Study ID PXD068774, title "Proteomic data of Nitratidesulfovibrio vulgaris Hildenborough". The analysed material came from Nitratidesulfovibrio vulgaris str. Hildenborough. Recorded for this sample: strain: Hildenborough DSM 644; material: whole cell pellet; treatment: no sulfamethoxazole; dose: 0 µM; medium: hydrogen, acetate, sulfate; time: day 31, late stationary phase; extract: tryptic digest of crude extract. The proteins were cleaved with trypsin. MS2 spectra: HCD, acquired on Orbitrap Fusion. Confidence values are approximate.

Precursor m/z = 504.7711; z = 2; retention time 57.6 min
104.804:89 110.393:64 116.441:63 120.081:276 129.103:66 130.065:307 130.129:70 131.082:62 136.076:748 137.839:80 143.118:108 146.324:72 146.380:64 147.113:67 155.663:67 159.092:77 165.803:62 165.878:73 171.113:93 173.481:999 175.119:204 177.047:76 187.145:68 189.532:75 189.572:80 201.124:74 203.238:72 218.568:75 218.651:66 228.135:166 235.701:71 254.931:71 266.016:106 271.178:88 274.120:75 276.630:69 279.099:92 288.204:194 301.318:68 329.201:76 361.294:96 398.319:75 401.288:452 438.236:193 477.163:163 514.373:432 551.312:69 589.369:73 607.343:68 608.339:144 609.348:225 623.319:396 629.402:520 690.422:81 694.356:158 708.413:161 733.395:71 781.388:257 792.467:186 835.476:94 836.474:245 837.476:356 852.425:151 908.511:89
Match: ESYDILLR
Probability: 99%
Mods: none; Formula: C45H73N11O15; Precursor error: -1.1 ppm; Matched intensity: 30%; Bond coverage: 6 of 7; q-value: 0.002; Taxon: Nitratidesulfovibrio vulgaris
Fragment matches: Y immonium = 136.076 | y1 = 175.119 | y2-NH3 = 271.178 | y2 = 288.204 | y3 = 401.288 | b4-H2O = 477.163 | y4 = 514.373 | y5 = 629.402 | y6 = 792.467